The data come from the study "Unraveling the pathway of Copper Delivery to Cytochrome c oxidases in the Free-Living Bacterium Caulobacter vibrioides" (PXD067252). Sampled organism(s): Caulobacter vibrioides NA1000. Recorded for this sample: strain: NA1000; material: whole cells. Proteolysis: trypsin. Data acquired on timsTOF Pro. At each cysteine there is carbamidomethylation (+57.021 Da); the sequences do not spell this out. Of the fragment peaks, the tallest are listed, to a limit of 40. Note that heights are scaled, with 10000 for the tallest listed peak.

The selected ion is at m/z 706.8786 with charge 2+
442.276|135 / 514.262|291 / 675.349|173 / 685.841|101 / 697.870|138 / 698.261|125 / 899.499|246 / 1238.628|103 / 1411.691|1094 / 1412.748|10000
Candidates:
  LERDPVITQADR, probability 0.60
  anything else, probability 0.40
Observed mass: 1411.743 Da
What each peak is: 514.262 (b4), 697.870 (p-H2O++), 899.499 (y8), 1238.628 (b11), 1412.748 (p)